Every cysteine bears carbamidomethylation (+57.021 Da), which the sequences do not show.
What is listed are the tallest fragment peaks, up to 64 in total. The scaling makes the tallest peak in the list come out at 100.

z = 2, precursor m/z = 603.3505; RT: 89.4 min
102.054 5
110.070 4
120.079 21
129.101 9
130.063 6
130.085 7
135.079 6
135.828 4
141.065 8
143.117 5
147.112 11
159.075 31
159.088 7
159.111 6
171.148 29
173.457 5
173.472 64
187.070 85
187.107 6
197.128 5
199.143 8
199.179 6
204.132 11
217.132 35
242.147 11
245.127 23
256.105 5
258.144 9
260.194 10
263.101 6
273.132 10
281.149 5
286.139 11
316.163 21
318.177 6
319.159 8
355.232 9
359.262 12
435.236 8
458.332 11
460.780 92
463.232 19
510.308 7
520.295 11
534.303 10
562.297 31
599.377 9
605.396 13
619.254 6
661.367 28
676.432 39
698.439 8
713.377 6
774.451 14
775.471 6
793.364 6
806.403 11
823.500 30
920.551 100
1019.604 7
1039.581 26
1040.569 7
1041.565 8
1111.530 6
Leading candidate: GEVPFAFVVLK (almost certain, 99%)
Modified residues: none
Chemical formula: C60H92N12O14
Cleavages seen: 9 of 10
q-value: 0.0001
Source protein: Wings apart-like protein homolog (ROHU_036251, A0A498NCJ1)
Location: 552-562
Species: Labeo rohita
Peaks accounted for: 102.054 -> immonium E, 120.079 -> immonium F, 129.101 -> y1-H2O, 130.085 -> y1-NH3, 147.112 -> y1, 159.075 -> a2, 171.148 -> VV-CO internal, 187.070 -> b2, 197.128 -> VP internal, 199.143 -> VV internal, 217.132 -> PF-CO internal, 245.127 -> PF internal, 258.144 -> a3, 260.194 -> y2, 286.139 -> b3, 316.163 -> PFA internal, 318.177 -> AFV internal, 359.262 -> y3, 458.332 -> y4, 460.780 -> y8(2+), 463.232 -> PFAF internal, 510.308 -> y9(2+), 562.297 -> PFAFV internal, 605.396 -> y5, 661.367 -> PFAFVV internal, 676.432 -> y6, 823.500 -> y7, 920.551 -> y8, 1041.565 -> b10-H2O

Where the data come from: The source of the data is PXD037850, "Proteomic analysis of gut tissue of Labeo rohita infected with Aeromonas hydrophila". The specimen is from Labeo rohita. Recorded for this sample: material: intestine tissue; treatment: vehicle (PBS injection); time: 48 hours post infection. The proteins were cleaved with trypsin. Which instrument and fragmentation? Orbitrap Fusion and HCD.